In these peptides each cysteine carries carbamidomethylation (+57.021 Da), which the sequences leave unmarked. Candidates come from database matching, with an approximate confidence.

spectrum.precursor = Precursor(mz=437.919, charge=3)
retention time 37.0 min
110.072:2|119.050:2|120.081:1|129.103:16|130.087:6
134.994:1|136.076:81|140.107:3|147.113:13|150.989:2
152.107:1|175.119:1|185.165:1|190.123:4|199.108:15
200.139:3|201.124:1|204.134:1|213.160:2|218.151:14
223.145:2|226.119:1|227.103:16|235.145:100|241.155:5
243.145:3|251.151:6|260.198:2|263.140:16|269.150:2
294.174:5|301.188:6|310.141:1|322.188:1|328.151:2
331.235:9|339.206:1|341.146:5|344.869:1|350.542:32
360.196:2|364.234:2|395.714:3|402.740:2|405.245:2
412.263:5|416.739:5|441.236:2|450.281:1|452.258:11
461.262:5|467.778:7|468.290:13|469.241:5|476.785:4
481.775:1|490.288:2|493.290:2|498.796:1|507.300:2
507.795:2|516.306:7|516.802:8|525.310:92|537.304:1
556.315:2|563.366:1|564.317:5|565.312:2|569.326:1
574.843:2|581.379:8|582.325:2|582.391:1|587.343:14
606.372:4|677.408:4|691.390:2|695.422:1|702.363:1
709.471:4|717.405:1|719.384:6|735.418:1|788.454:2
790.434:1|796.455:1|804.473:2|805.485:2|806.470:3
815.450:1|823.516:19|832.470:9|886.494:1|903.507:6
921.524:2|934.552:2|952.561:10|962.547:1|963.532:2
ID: YVPENKLHLAK
Estimated probability: 0.99
Backbone bonds with an ion: 10 of 10 | Protein match: Bifunctional 3'-phosphoadenosine 5'-phosphosulfate synthase 1 (PAPSS1, O43252) | Residues: 238-248 | Stretches of unproven order: none
Marked peaks:
| m/z | ion |
|---|---|
| 110.07 | imm(H) |
| 129.10 | y1-H2O |
| 130.09 | y1-NH3 |
| 136.08 | imm(Y) |
| 147.11 | y1 |
| 199.11 | PE-CO internal |
| 200.14 | y2-H2O |
| 201.12 | y2-NH3 |
| 218.15 | y2 |
| 227.10 | PE internal |
| 235.15 | a2 |
| 243.15 | NK internal |
| 251.15 | LH internal |
| 263.14 | b2 |
| 322.19 | HLA internal |
| 331.24 | y3 |
| 341.15 | PEN internal |
| 350.54 | y9^3+ |
| 360.20 | b3 |
| 364.23 | LHL internal |
| 412.26 | y7^2+ |
| 450.28 | y4-H2O |
| 467.78 | y8-H2O^2+ |
| 468.29 | y4 |
| 469.24 | PENK internal |
| 476.79 | y8^2+ |
| 493.29 | NKLH internal |
| 516.31 | y9-H2O^2+ |
| 516.80 | y9-NH3^2+ |
| 525.31 | y9^2+ |
| 574.84 | y10^2+ |
| 581.38 | y5 |
| 582.33 | PENKL internal |
| 709.47 | y6 |
| 719.38 | PENKLH internal |
| 823.52 | y7 |
| 934.55 | y8-H2O |
| 952.56 | y8 |

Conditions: Sample organism: Homo sapiens. Spectra were acquired by HCD fragmentation.